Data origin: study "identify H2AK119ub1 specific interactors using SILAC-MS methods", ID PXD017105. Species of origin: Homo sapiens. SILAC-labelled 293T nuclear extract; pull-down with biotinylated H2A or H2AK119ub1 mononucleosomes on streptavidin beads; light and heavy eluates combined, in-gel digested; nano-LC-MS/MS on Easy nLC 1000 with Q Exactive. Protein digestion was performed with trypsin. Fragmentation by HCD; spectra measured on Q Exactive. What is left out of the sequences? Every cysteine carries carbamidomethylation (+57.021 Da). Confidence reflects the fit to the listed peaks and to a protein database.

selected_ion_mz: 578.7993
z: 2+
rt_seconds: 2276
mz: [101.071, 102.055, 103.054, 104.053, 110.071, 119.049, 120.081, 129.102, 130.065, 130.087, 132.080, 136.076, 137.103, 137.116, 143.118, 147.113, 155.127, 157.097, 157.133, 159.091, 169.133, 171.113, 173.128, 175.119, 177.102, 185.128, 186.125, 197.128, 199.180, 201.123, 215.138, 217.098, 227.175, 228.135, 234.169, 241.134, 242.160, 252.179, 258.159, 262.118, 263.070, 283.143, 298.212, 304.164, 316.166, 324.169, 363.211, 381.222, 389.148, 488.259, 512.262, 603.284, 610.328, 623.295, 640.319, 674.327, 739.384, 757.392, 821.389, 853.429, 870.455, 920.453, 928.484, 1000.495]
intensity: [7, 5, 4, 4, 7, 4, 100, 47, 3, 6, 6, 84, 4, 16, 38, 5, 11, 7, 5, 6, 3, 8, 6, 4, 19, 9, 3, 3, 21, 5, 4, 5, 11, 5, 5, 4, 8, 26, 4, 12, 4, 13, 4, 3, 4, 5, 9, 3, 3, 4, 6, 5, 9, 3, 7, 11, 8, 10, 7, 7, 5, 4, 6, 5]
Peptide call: GVFNVQMEPK[Label:13C(6)15N(2)]
Reliability: 0.99
Modified residues: a heavy SILAC label on K10
Formula: C45[13C]6H81N11[15N]2O15S
Calculated mass: 1155.5838 Da
Error: +0.2 ppm
Share of listed intensity explained: 42%
Bond coverage: 8 of 9
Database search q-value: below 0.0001
Protein: Eukaryotic translation initiation factor 2 subunit 1 (EIF2S1, P05198)
Peak assignments: 101.071 is Q immonium; 102.055 is E immonium; 104.053 is M immonium; 120.081 is F immonium; 129.102 is a2+; 137.116 is y1-H2O+; 155.127 is y1+; 157.097 is b2+; 234.169 is y2-H2O+; 252.179 is y2+; 304.164 is b3+; 363.211 is y3-H2O+; 381.222 is y3+; 389.148 is QME internal; 512.262 is y4+; 623.295 is y5-NH3+; 640.319 is y5+; 739.384 is y6+; 853.429 is y7+; 1000.495 is y8+